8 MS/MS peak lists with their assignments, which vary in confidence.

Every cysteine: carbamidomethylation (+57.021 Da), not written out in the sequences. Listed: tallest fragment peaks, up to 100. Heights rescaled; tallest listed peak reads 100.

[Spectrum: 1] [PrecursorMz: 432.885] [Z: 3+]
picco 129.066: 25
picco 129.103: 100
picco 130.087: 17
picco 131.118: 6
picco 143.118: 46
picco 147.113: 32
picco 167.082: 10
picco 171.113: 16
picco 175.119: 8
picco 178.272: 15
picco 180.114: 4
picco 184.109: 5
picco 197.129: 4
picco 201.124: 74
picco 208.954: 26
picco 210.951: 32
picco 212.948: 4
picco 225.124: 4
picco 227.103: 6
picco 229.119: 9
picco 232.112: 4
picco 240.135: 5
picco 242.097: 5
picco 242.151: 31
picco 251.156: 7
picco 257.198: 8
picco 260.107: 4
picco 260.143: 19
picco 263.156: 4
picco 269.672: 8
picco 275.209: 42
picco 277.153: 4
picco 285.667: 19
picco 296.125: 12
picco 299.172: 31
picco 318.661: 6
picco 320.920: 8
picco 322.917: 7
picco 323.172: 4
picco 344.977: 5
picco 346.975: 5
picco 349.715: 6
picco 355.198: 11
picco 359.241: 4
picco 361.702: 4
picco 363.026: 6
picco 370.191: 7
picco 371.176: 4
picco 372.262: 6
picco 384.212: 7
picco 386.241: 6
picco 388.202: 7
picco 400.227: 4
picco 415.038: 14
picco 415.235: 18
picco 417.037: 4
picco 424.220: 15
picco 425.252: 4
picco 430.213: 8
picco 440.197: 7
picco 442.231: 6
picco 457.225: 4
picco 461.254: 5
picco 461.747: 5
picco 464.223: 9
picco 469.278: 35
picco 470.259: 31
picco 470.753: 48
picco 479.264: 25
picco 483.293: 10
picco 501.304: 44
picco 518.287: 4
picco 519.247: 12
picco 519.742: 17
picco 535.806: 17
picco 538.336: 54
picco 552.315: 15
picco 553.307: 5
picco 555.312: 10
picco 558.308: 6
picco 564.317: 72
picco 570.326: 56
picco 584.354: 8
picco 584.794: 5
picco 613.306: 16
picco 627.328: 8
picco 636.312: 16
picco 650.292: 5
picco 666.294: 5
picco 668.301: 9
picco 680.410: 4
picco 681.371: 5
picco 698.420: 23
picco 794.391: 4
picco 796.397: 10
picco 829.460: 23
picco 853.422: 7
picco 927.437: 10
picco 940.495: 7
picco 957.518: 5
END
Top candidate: AGLQMKS(+79.97)PEKK
Match confidence: 0.99
Not ruled out: nothing close
Molecular formula: C52H94N15O19PS
Ions assigned: 129.103 is y1-H2O+ | 564.317 is y10-H3PO4++ | 570.326 is y5-H3PO4+ | 501.304 is y4+ | 275.209 is y2+ | 147.113 is y1+ | 242.151 is b3+ | 299.172 is int(GLQ) | 129.066 is b2+ | 479.264 is y8-H3PO4++ | 829.460 is y7-H3PO4+ | 698.420 is y6-H3PO4+ | 285.667 is y5-H3PO4++ | 415.235 is y7-H3PO4++ | 130.087 is y1-NH3+ | 519.742 is y8-NH3++ | 535.806 is y9-H3PO4++ | 613.306 is y10++ | 519.247 is y8-H2O++ | 355.198 is int(PEK) | 927.437 is y7+ | 796.397 is y6+ | 483.293 is y4-H2O+ | 668.301 is y5+ | 464.223 is y7++ | 257.198 is y2-H2O+ | 430.213 is int(GLQM) | 388.202 is int(QMK) | 251.156 is y4++ | 349.715 is y6-H3PO4++ | 386.241 is y3-H2O+ | 650.292 is y5-H2O+ | 957.518 is y8-H3PO4+ | 584.794 is y9++ | 400.227 is p-H3PO4+++

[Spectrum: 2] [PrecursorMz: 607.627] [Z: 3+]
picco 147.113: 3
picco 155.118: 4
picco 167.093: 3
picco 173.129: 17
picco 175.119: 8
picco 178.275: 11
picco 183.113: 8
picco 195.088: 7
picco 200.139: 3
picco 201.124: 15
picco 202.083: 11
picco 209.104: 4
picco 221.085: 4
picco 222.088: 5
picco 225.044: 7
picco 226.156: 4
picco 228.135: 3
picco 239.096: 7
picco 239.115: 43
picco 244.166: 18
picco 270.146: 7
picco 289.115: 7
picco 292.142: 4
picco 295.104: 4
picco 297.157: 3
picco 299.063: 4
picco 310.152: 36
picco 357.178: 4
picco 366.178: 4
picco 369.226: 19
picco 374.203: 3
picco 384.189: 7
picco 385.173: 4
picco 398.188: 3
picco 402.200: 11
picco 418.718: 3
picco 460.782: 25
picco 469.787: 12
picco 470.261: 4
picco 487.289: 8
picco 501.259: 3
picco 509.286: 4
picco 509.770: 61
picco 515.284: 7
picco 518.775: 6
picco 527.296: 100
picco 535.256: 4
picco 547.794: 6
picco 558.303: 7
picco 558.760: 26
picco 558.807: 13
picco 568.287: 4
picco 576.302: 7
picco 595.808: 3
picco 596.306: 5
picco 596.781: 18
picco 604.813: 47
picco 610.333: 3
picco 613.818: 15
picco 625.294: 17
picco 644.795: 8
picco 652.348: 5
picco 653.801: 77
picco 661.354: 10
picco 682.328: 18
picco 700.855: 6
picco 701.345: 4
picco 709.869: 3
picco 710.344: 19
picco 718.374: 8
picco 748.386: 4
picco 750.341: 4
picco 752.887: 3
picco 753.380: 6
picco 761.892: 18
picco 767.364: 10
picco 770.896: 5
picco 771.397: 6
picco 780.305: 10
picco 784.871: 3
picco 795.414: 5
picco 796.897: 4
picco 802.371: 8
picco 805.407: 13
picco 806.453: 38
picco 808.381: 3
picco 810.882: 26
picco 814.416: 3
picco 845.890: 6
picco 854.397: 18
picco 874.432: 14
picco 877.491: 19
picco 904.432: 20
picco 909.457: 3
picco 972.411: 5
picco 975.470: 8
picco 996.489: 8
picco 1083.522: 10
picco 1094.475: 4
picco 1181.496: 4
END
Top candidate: LSSNLGGPGSSRT(+79.97)PPTGR
Match confidence: 0.70
Not ruled out: LSSNLGGPGSS(+79.97)RTPPTGR, probability 0.15; LSSNLGGPGS(+79.97)SRTPPTGR, probability 0.10
Ions assigned, assuming the first: 527.296 is y5+ | 653.801 is y13++ | 604.813 is y13-H3PO4++ | 810.882 is y16++ | 710.344 is y14++ | 854.397 is y17++ | 761.892 is y16-H3PO4++ | 596.781 is y11++ | 625.294 is y12++ | 173.129 is a2+ | 201.124 is b2+ | 805.407 is y17-H3PO4++ | 202.083 is int(SN) | 402.200 is b4+ | 767.364 is y15++ | 661.354 is y14-H3PO4++ | 802.371 is y16-NH3++ | 644.795 is y13-H2O++ | 183.113 is b2-H2O+ | 175.119 is y1+ | 487.289 is a5+ | 718.374 is y15-H3PO4++ | 384.189 is b4-H2O+ | 515.284 is b5+ | 289.115 is int(SSN) | 576.302 is y12-H3PO4++ | 270.146 is b3-H2O+ | 845.890 is y17-NH3++ | 547.794 is y11-H3PO4++ | 509.286 is y5-H2O+ | 385.173 is b4-NH3+ | 374.203 is a4+ | 610.333 is y6-H3PO4+ | 200.139 is int(NL-CO) | 228.135 is int(NL)

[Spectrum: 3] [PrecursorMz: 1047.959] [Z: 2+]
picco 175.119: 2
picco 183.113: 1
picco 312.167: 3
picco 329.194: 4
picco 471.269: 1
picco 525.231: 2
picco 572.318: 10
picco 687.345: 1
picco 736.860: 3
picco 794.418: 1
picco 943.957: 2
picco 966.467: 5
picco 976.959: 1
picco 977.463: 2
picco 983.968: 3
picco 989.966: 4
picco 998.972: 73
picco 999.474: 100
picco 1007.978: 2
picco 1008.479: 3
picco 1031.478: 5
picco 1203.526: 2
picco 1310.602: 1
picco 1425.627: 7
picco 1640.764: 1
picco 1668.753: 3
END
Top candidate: no reliable match

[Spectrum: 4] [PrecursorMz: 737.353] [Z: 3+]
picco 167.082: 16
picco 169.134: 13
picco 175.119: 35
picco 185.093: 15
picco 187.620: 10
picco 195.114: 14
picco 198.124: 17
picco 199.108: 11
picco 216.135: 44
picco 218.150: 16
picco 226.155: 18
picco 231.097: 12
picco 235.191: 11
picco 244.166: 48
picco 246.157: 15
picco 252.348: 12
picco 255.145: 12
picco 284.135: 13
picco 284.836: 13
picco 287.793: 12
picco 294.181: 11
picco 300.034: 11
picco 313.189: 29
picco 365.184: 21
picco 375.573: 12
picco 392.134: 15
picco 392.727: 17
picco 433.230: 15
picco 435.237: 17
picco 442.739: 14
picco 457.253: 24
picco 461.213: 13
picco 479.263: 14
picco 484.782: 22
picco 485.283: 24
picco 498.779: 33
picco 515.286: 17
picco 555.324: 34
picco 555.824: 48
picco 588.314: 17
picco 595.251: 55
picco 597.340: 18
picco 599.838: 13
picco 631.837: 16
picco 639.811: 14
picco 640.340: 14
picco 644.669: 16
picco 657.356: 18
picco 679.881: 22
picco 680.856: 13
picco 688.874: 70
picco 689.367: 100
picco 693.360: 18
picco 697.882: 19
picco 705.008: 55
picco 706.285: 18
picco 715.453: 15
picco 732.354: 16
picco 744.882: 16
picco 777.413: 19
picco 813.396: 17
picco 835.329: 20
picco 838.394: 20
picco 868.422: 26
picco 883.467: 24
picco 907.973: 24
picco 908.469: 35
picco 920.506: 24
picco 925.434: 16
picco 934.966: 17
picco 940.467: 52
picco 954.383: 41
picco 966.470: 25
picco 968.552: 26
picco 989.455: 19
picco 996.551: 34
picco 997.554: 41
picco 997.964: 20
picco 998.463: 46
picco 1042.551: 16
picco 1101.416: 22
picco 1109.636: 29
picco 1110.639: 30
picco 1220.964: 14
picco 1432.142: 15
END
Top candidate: SKSERPPTILM(+15.99)TEEPSS(+79.97)PK
Match confidence: 0.95
Not ruled out: nothing close
Molecular formula: C90H153N24O36PS
Ions assigned: 595.251 is y5+ | 244.166 is y2+ | 998.463 is y17++ M+1 | 216.135 is b2+ | 954.383 is y8+ | 997.554 is b9+ M+1 | 555.324 is b10++ | 996.551 is b9+ | 498.779 is b9++ | 1110.639 is b10+ M+1 | 1109.636 is b10+ | 313.189 is y3-H3PO4+ | 968.552 is a9+ | 883.467 is b8+ | 1101.416 is y9+ | 835.329 is y7-H2O+ | 997.964 is y17++ | 989.455 is y17-NH3++ | 226.155 is y2-H2O+ | 706.285 is y6-H2O+ | 588.314 is b5+ | 198.124 is b2-H2O+ | 934.966 is b17-H3PO4++ | 433.230 is b8-H2O++ | 199.108 is b2-NH3+

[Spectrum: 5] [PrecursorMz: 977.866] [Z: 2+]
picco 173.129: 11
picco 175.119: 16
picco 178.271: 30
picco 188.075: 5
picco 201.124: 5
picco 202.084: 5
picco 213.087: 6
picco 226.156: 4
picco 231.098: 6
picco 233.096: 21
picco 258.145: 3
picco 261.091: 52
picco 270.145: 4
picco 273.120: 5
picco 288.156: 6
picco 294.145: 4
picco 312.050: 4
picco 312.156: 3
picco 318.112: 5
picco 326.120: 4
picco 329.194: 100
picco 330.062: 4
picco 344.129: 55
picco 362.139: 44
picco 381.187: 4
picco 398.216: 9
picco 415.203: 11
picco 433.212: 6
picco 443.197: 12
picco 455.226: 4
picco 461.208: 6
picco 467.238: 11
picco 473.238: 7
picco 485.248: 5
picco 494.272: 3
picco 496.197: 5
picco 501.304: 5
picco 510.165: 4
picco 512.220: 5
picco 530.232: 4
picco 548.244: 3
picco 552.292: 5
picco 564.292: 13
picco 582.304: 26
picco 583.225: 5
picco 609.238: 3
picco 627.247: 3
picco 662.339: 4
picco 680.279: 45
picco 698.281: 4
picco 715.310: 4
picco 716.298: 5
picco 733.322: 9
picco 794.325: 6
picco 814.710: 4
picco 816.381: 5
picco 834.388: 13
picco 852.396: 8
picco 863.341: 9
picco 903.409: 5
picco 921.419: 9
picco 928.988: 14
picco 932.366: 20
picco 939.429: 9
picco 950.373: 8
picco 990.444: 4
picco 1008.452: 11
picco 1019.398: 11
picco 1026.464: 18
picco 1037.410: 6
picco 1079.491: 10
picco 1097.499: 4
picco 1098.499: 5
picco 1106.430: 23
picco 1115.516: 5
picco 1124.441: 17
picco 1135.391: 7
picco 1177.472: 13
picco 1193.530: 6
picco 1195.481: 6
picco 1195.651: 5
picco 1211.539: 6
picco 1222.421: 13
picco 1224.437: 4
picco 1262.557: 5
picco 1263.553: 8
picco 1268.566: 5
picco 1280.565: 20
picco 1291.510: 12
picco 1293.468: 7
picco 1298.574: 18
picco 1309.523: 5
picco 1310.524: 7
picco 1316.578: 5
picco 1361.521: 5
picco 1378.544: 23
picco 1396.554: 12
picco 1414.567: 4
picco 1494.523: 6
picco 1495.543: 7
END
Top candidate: METVSNASSSS(+79.97)NPSS(+79.97)PGR
Match confidence: 0.80
Not ruled out: METVSNASSS(+79.97)SNPSS(+79.97)PGR, probability 0.15
Ions assigned, assuming the first: 329.194 is y3+ | 344.129 is b3-H2O+ | 261.091 is b2+ | 680.279 is y6+ | 362.139 is b3+ | 582.304 is y6-H3PO4+ | 233.096 is a2+ | 1124.441 is y11-H3PO4+ | 175.119 is y1+ | 1222.421 is y11+ | 1396.554 is y14-H3PO4+ | 443.197 is b4-H2O+ | 173.129 is int(TV-CO) | 863.341 is y8-H3PO4+ | 398.216 is y4-H3PO4+ | 733.322 is b7+ | 950.373 is y9-H3PO4+ | 1135.391 is y10+ | 1495.543 is y14+ M+1 | 1310.524 is y13-H3PO4+ M+1 | 1494.523 is y14+ | 231.098 is int(ET) | 288.156 is int(TVS) | 461.208 is b4+ | 213.087 is int(ET-H2O) | 1037.410 is y10-H3PO4+ | 794.325 is y7+ | 433.212 is a4+ | 1195.481 is y12-H3PO4+ | 496.197 is y4+ | 273.120 is int(SNA) | 485.248 is y5-H3PO4+ | 201.124 is int(TV) | 1309.523 is y13-H3PO4+ | 202.084 is int(SN) | 583.225 is y5+ | 716.298 is b7-NH3+ | 530.232 is b5-H2O+ | 715.310 is b7-H2O+ | 270.145 is int(TVS-H2O) | 548.244 is b5+

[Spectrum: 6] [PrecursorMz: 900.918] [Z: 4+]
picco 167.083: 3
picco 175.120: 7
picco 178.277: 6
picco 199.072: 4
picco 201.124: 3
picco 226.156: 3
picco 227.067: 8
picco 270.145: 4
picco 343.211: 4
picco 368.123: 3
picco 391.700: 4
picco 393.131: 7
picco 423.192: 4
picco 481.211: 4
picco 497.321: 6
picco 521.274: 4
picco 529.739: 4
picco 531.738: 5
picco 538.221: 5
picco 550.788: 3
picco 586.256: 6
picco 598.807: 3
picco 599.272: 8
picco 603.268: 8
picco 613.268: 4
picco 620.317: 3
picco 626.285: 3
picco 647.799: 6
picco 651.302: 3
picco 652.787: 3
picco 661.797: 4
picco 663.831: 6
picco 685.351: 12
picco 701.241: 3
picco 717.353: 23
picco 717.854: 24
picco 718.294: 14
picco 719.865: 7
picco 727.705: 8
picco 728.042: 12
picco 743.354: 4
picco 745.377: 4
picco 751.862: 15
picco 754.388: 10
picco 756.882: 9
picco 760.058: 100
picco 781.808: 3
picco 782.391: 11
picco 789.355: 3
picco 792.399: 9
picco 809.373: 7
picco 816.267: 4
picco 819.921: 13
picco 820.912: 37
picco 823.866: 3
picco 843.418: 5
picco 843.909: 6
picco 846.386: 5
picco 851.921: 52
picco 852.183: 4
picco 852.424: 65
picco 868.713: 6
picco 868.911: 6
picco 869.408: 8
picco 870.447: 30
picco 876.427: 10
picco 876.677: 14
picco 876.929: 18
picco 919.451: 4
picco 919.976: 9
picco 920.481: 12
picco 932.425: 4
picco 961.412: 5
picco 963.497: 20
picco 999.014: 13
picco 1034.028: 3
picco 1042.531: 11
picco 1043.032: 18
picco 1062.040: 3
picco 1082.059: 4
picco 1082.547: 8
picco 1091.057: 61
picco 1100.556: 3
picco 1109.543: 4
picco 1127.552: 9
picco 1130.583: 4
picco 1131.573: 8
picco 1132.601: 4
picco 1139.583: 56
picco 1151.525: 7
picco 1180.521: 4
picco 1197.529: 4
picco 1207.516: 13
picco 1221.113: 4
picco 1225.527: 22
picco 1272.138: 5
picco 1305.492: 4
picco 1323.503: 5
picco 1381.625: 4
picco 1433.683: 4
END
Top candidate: S(+79.97)RS(+79.97)PLDKDTYPPSASVVGASVGGHRHPPGGGGGQR
Match confidence: 0.99
Not ruled out: nothing close
Molecular formula: C145H232N50O54P2
Ions assigned: 760.058 is y25+++ | 1091.057 is y24++ | 1139.583 is y25++ | 820.912 is y18++ | 870.447 is y19++ | 1225.527 is b10-H3PO4+ | 963.497 is y21++ | 876.929 is p-H3PO4++++ M+2 | 1043.032 is y23++ M+1 | 718.294 is b6-H3PO4+ | 876.677 is p-H3PO4++++ M+1 | 999.014 is y22++ | 728.042 is y24+++ M+1 | 920.481 is y20++ M+1 | 1042.531 is y23++ | 782.391 is y9+ | 876.427 is p-H3PO4++++ | 756.882 is y16++ | 792.399 is y17++ | 919.976 is y20++ | 727.705 is y24+++ | 603.268 is b5-H3PO4+ | 1082.547 is y24-NH3++ | 393.131 is b3-H3PO4+ | 175.120 is y1+ | 663.831 is y14++ | 961.412 is b8-H3PO4+ | 846.386 is b7-H3PO4+ | 1323.503 is b10+ | 531.738 is b9-H3PO4++ | 1221.113 is y26++ | 919.451 is y10+ | 1305.492 is b10-H2O+ | 661.797 is b11-H3PO4++ | 391.700 is y9++ | 816.267 is b6+ | 613.268 is b10-H3PO4++ | 481.211 is b8-H3PO4++ | 1082.059 is y24-H2O++ | 1130.583 is y25-H2O++ | 701.241 is b5+ | 789.355 is b14-H3PO4++

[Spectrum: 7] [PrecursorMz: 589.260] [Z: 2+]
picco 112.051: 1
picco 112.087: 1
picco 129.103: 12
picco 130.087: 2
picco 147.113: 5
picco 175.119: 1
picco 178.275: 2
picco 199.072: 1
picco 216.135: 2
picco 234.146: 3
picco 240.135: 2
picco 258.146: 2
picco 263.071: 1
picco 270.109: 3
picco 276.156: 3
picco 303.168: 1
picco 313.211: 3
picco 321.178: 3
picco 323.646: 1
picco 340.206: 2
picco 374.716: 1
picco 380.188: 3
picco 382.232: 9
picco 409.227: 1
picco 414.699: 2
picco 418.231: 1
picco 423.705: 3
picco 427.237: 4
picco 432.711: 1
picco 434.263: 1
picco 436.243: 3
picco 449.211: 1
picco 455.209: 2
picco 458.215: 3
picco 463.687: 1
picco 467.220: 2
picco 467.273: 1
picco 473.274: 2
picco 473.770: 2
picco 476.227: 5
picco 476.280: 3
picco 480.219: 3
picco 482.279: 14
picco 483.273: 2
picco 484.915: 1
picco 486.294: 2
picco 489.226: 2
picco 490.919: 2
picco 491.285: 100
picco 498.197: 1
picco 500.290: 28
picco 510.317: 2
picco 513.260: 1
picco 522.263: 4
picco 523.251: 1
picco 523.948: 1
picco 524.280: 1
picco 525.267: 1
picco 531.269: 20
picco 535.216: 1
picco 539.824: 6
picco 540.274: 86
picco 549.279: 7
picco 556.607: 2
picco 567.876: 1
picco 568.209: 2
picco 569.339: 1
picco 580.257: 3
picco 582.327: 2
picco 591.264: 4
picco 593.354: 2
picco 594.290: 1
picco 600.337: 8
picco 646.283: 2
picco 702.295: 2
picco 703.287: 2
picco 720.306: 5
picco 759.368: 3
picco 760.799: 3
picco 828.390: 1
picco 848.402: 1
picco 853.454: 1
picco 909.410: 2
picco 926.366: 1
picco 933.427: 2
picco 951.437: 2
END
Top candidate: no peptide assigned

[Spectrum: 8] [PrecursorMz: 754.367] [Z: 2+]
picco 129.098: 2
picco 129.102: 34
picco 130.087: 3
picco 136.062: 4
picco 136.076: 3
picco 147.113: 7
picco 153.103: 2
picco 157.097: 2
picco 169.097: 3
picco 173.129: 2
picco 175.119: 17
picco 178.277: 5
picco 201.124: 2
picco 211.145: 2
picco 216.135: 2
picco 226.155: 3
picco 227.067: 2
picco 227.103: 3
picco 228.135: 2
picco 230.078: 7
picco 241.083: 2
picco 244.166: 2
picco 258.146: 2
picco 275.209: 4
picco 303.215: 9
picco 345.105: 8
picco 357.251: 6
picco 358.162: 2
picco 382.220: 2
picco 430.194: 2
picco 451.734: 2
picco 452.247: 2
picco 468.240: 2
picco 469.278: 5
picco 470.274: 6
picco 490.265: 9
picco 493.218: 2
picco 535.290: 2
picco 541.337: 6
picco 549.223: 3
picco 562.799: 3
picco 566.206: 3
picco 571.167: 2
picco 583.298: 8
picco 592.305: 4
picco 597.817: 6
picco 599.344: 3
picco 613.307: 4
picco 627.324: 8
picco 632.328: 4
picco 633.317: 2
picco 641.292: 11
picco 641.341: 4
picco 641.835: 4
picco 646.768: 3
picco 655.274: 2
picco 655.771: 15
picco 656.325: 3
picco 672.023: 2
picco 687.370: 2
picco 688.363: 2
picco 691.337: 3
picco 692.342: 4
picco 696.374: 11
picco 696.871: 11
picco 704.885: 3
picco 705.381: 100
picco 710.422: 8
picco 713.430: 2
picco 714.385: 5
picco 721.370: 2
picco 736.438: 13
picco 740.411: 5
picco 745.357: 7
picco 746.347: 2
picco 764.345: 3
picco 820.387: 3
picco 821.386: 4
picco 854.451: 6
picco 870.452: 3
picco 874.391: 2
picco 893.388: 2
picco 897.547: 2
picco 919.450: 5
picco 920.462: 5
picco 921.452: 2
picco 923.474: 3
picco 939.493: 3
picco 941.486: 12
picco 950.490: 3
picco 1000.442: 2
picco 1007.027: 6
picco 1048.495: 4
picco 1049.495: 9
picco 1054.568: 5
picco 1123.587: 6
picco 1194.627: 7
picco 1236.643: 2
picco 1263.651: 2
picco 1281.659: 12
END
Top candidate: KSAS(+79.97)LSNLHSLDR
Match confidence: 0.99
Not ruled out: nothing close
Molecular formula: C59H103N20O24P
Ions assigned: 705.381 is p-H3PO4++ | 175.119 is y1+ | 941.486 is y8+ | 1281.659 is y12-H3PO4+ | 490.265 is y4+ | 627.324 is y5+ | 1194.627 is y11-H3PO4+ | 854.451 is y7+ | 1123.587 is y10-H3PO4+ | 597.817 is y11-H3PO4++ | 740.411 is y6+ | 1054.568 is y9+ | 469.278 is b5-H3PO4+ | 923.474 is y8-H2O+ | 216.135 is b2+

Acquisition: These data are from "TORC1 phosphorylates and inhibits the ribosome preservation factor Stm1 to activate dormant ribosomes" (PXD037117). Species in the dataset: Saccharomyces cerevisiae and Homo sapiens. The mass spectrometer was Orbitrap Fusion Lumos.